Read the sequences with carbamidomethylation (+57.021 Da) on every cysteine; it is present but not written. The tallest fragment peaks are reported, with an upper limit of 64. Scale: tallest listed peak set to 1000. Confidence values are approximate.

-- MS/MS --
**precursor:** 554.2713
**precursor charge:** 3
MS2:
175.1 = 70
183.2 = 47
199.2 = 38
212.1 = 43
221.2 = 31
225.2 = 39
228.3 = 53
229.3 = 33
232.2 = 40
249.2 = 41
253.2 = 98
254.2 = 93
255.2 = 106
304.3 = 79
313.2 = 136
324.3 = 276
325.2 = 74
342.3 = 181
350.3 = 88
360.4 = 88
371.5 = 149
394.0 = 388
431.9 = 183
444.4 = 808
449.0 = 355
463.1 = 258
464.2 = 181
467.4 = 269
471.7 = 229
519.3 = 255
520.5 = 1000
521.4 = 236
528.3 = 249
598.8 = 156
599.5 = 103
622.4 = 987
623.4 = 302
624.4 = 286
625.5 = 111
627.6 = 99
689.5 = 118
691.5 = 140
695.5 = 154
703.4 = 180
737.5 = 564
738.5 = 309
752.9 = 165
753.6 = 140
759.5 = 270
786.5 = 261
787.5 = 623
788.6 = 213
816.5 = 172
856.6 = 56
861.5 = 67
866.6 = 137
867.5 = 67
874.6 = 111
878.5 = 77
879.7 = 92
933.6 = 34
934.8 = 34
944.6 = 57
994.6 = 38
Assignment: RPPLCYHN[Deamidated]GVQYR
Estimated confidence: 0.98
PTMs: deamidation on N8
Chemical formula: C73H109N23O20S
Calculated mass: 1659.7940 Da
Precursor mass error: -1.2 ppm
Matched intensity: 40%
From protein: Thrombospondin-1 (THBS1, P07996)
Location: 314-326
Neutral mass: 1659.792 Da
Order taken from the database: P2-L4, G9-Y12
Assigned peaks: 175.1 (y1), 463.1 (b7^2+), 519.3 (y8^2+), 520.5 (b8^2+), 599.5 (y9^2+), 622.4 (y5), 623.4 (y5 M+1), 737.5 (y6), 738.5 (y6 M+1), 752.9 (y12^2+), 787.5 (b6), 788.6 (b6 M+1), 874.6 (y7)

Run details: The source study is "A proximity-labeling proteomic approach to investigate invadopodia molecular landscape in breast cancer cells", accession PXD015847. Taxonomy: Homo sapiens. Protein digestion was performed with trypsin. Instrument for these spectra: LTQ Orbitrap Velos. Fragment masses are of low resolution, good to about 0.5 m/z.